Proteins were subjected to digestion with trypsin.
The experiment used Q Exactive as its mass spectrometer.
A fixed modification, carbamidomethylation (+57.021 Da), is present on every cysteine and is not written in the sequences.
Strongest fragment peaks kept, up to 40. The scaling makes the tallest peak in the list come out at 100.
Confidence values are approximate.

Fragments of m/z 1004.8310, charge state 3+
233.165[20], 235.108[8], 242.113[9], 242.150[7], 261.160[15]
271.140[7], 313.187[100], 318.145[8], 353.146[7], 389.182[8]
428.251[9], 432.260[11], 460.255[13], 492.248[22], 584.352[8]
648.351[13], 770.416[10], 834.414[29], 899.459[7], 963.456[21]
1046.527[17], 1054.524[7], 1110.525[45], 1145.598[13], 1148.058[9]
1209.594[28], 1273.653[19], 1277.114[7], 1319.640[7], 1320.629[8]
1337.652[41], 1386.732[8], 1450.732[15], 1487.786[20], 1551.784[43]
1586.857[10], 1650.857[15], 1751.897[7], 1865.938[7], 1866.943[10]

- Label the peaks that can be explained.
  313.187 -> b3; 1110.525 -> y9; 1551.784 -> y13; 1337.652 -> y11; 834.414 -> y7; 1209.594 -> y10; 492.248 -> y4; 963.456 -> y8; 233.165 -> int. IF-CO; 1487.786 -> y13-CH4SO; 1273.653 -> y11-CH4SO; 1046.527 -> y9-CH4SO; 261.160 -> int. IF; 1650.857 -> y14; 1450.732 -> y12; 460.255 -> b4; 1145.598 -> y10-CH4SO; 648.351 -> y5; 432.260 -> a4; 770.416 -> y7-CH4SO; 1866.943 -> y16 isotope; 1586.857 -> y14-CH4SO; 428.251 -> y4-CH4SO; 584.352 -> y5-CH4SO; 235.108 -> int. FS; 1320.629 -> y11-NH3; 1386.732 -> y12-CH4SO; 1751.897 -> y15; 1277.114 -> y23++; 242.150 -> int. QI; 1865.938 -> y16; 1319.640 -> y11-H2O; 899.459 -> y8-CH4SO; 1054.524 -> y18++

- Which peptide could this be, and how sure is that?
  AQIFSTAADNQNTVTIQVFEGERPM(ox)TK
How sure: near certain

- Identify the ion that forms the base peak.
  The peak at m/z 313.187 belongs to b3, i.e. the first 3 residues (AQI), charge 1+.

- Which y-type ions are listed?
  y4, y5, y7, y8, y9, y10, y11, y12, y13, y14, y15, y16, y18 and y23.